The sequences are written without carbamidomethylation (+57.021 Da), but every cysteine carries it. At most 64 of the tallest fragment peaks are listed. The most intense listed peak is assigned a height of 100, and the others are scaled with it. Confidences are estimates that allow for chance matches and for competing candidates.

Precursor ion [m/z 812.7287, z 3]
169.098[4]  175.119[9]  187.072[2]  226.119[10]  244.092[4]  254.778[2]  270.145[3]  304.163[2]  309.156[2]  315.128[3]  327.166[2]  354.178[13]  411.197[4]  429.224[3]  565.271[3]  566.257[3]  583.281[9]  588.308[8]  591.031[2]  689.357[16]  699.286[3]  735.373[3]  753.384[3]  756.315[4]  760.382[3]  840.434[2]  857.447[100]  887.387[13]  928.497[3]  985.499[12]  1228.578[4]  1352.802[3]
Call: AVPQQGTAPTQEGGEGAPATGGAVER
P(correct): 0.90
PTMs: none
Molecular formula: C100H162N32O39
Explained intensity: 87%
Cleavages seen: 10 of 25
Protein match: TFIID subunit TAF5 NTD2 domain-containing protein (BJF96_g10068, A0A2J8D5B1)
Position in protein: 680-705
Stretches of unproven order: A1-A8, P9-E12, G13-E15, G21-V24
Marked peaks: 857.447 -> y9, 689.357 -> y7, 354.178 -> int. PQQ, 985.499 -> y11, 226.119 -> int. PQ, 175.119 -> y1, 583.281 -> int. PQQGTA, 588.308 -> y6, 1228.578 -> y14, 244.092 -> int. EGG, 169.098 -> int. AP, 411.197 -> int. PQQG, 753.384 -> b8, 735.373 -> b8-18, 429.224 -> y9(2+), 270.145 -> int. TAP, 928.497 -> y10, 760.382 -> y8, 315.128 -> int. QEG, 187.072 -> int. EG, 840.434 -> y9-17, 327.166 -> int. PTQ, 309.156 -> int. PTQ-18, 304.163 -> y2

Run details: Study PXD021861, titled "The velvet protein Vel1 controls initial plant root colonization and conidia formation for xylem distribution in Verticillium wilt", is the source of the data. Sampled organism(s): Verticillium dahliae JR2. Mycelium grown 72 h in potato dextrose medium; lysate GFP-Trap pull-down, glycine elution, chloroform-methanol precipitation, RapiGest, trypsin digestion, StageTip cleanup; nanoLC on PepMap C18 50 cm column, Q Exactive HF, HCD, label-free quantification. Experimental condition: strain: JR2; material: mycelium; medium: potato dextrose medium; time: 72 h growth; extract: GFP-Trap affinity pull-down. Digestion enzyme: trypsin. Instrument for these spectra: Q Exactive HF. The peak lists were processed by MaxQuant, which moves fragments of known charge to their 1+ m/z.